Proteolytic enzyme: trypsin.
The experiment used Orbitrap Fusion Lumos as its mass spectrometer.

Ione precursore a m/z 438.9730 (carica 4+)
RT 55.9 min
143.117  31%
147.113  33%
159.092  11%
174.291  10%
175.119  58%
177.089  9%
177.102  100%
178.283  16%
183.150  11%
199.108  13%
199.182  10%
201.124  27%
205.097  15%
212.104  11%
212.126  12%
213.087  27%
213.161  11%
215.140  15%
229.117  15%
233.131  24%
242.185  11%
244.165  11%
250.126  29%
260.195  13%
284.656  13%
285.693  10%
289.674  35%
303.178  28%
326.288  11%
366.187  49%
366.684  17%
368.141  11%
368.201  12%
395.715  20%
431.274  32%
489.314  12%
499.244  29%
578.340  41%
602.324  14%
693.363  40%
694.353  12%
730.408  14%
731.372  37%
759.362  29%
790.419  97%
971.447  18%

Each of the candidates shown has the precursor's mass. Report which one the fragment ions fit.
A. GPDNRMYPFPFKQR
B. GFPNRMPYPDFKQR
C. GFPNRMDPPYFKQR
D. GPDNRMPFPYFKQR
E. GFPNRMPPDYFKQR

B. b and y ions matched: 5 for A, 9 for B, 6 for C, 5 for D and 6 for E.

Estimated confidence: 99%
Ions assigned:
* 175.119 = y_1+
* 177.102 = a_2+
* 205.097 = b_2+
* 212.104 = int PN
* 213.087 = int PD
* 289.674 = y_4++
* 303.178 = y_2+
* 368.201 = int PNR
* 395.715 = y_6++
* 431.274 = y_3+
* 499.244 = int PNRM
* 578.340 = y_4+
* 693.363 = y_5+
* 759.362 = int PNRMPY
* 790.419 = y_6+